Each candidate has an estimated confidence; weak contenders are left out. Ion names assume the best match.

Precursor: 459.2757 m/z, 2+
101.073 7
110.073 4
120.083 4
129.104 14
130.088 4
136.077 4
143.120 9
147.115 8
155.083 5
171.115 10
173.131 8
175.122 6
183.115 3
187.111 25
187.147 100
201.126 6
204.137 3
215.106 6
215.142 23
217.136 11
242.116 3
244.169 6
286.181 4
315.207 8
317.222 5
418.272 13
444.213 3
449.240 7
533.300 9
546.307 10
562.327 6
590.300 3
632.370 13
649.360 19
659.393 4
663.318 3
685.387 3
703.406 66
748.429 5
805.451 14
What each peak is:
  147.12 y1 +K
  317.22 y3 +GL
  418.27 y4 +T
  533.30 y5 +D
  632.37 y6 +V
  703.41 y7 +A
  215.14 b2 +TL
  286.18 b3 +A
  129.10 y1-18
  130.09 y1-17
  201.13 y4-17^2+
  187.15 a2
  187.11 internal VD-28
  215.11 internal VD
Candidate sequences:
  TLAVDTGLK [0.99]
Elemental formula: C40H72N10O14 | Monoisotopic mass: 916.5229 Da | Mass error: +15.1 ppm | Cleavages seen: 6 of 8 | Protein match: tRNA pseudouridine synthase B (truB, A0AB35FXL1) | Species: Leuconostoc gelidum
Probably mixed in: LGVSLSGTGK, 2+, precursor 459.77. Ions: b2 171.12, y2 204.14, y5 449.24, y6 562.33, y7 649.36, y8 748.43, y9 805.45

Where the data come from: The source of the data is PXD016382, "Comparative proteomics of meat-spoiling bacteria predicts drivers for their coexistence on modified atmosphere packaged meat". Peptides were produced with trypsin as the protease. The measurements used Q Exactive HF-X as the mass spectrometer and HCD for fragmentation.